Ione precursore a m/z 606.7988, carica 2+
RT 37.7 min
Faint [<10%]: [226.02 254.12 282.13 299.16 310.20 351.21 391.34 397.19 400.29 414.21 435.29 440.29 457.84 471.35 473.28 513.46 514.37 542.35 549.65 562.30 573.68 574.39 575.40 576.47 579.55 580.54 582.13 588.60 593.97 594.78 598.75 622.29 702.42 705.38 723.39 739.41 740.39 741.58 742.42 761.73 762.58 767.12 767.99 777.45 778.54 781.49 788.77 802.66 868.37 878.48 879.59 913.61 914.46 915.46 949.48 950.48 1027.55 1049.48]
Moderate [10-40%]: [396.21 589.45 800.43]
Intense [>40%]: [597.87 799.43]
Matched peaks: 310.20 y2, 473.28 y3, 574.39 y4, 799.43 y6, 400.29 y6(2+), 914.46 y7, 457.84 y7(2+), 1027.55 y8, 299.16 b3, 414.21 b4, 282.13 b3-NH3, 396.21 b4-H2O, 723.39 b7-NH3, 597.87 parent-H2O(2+), 575.40 y4 13C, 800.43 y6 13C, 915.46 y7 13C
Sequences that fit:
#1 QGIDPQTYYK (high)
Cleavages seen: 6 of 9
Stretches of unproven order: Q1-G2, P5-Q6, Y9-K10

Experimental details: The peptides come from proteins digested with trypsin. The instrument was LTQ Orbitrap Velos, and the fragmentation method was CID. Low-resolution MS/MS; allow 0.5 m/z on fragment masses.